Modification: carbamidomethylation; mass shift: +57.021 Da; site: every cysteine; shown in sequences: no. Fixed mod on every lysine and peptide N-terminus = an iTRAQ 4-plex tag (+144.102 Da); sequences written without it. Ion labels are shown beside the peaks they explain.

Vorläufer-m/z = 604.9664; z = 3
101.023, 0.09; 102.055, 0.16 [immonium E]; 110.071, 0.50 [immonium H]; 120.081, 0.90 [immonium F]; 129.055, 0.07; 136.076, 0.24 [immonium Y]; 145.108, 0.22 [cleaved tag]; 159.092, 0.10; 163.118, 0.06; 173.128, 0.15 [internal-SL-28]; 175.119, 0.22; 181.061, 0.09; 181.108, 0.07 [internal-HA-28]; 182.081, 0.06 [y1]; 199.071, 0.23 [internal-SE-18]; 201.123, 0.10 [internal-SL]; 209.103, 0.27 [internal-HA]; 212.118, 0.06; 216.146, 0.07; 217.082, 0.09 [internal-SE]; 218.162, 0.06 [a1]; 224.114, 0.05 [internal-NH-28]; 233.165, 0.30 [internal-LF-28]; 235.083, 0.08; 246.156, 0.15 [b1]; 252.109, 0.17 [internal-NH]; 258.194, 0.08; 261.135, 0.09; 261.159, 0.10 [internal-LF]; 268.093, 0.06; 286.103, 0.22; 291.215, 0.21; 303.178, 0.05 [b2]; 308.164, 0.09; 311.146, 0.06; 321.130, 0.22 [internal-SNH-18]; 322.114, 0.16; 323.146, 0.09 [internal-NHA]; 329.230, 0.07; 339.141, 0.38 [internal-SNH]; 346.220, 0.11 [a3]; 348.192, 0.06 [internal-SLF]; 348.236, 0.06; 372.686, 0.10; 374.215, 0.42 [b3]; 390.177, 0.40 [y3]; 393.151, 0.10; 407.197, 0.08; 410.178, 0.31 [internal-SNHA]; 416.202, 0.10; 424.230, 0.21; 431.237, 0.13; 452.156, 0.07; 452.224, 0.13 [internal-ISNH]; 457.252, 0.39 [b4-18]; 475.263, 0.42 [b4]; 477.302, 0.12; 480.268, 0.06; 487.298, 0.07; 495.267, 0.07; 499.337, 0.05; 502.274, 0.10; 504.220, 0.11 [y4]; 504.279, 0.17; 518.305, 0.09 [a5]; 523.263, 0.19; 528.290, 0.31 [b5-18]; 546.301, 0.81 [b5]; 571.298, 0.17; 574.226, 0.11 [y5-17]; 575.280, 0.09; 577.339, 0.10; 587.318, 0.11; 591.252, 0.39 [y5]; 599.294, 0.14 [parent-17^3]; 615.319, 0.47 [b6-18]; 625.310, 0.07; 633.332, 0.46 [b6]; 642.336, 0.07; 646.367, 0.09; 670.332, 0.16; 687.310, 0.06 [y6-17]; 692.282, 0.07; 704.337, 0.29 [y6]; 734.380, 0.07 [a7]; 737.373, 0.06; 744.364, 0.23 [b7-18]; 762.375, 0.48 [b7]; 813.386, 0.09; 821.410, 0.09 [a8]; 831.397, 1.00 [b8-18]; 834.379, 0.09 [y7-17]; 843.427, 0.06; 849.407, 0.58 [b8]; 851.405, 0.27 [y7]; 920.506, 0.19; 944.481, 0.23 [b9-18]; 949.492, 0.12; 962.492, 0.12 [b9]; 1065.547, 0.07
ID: TGATASESLFISNHAY, almost certain, 99%
Modified residues: only the fixed ones | Formula: C77[13C]3H121N20[15N]O27 | Monoisotopic mass: 1811.8812 Da | Cleavages seen: 14 of 15 | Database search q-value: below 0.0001 | From protein: Fructose-bisphosphate aldolase (Aldoart1, A6ZI46) | Location: 404-419

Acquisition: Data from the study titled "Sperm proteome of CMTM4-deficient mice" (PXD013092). Sample: Mus musculus. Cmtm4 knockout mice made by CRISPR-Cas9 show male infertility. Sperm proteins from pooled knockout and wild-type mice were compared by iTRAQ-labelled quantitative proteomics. Digest: trypsin. The peptides were measured on Q Exactive.